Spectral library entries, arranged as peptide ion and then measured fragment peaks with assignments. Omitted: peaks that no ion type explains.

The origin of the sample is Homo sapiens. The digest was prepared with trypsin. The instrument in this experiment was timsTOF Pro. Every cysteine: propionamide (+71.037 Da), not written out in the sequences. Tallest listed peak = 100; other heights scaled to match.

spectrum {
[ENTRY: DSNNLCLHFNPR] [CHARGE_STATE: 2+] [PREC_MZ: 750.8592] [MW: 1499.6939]
1500.706|100.0 [prec]
957.462|21.3 [y7]
742.848|18.5 [prec-NH3^2 M+1]
533.284|16.5 [y4]
742.351|15.9 [prec-NH3^2]
386.217|12.7 [y3]
544.241|9.5 [b5]
783.426|9.4 [y6]
670.342|8.9 [y5]
317.107|8.2 [b3]
968.425|7.4 [b8]
693.345|6.5 [y11^2]
526.235|6.1 [b5-H2O]
1229.536|6.1 [b10]
431.154|5.3 [b4]
527.210|4.8 [b5-NH3]
1184.607|4.2 [y9]
641.318|3.4 [y10-NH3^2]
701.266|3.1 [b6-NH3]
}
Confidence in the match: 99%